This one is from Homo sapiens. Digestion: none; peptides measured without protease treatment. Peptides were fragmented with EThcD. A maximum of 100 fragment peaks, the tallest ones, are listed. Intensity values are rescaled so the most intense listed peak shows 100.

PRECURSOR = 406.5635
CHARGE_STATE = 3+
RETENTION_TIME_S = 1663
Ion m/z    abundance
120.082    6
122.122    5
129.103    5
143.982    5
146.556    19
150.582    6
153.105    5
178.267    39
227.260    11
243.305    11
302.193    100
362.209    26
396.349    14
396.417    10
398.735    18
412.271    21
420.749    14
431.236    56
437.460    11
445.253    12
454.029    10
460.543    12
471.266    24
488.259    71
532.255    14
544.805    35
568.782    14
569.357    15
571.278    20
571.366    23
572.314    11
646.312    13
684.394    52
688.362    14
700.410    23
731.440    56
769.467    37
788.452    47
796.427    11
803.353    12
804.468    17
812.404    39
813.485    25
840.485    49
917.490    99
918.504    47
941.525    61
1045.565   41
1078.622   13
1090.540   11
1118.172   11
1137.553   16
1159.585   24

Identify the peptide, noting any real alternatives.
RQEGVPRTFK [99%]

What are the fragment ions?
mz,ion
120.082,imm. F
129.103,y1-18
302.193,c2
420.749,c7^2+
431.236,c3
471.266,c8^2+
488.259,c4
544.805,c9^2+
731.440,z6
788.452,z7
804.468,y7
840.485,c7
917.490,z8
918.504,z8+1
941.525,c8
1045.565,z9

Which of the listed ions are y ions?
y7.

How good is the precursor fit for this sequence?
The error is +0.8 ppm relative to the theoretical m/z of 406.5632.